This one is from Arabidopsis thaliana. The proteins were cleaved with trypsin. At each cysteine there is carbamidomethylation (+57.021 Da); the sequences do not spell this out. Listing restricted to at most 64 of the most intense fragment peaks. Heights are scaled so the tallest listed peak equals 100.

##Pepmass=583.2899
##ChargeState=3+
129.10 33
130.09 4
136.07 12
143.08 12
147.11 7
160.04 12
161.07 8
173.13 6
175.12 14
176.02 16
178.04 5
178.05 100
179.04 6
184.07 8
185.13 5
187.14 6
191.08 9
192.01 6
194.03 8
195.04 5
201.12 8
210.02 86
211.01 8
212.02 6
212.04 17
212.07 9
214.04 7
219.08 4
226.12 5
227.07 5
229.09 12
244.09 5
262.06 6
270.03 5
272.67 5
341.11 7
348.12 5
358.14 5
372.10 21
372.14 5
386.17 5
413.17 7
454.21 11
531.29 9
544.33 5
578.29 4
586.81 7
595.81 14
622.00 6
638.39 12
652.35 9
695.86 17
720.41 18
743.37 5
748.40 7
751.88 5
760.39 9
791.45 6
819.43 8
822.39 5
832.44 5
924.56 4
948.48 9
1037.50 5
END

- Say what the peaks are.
  175.12 y1, 544.33 y4, 272.67 y4++, 760.39 y6, 531.29 y9++, 595.81 y10++, 652.35 y11++, 695.86 y12++, 229.09 b2, 358.14 b3, 743.37 y6-NH3, 586.81 y10-H2O++, 751.88 y13-NH3++, 212.07 b2-NH3, 341.11 b3-NH3

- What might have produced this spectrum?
  NNESLESLTTDNVRR
Posterior probability: 99%

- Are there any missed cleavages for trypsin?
  1: after R14.

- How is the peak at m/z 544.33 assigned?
  The peak at m/z 544.33 is assigned to y4, which represents the last 4 residues (NVRR), charge 1+.

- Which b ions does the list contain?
  b2 and b3.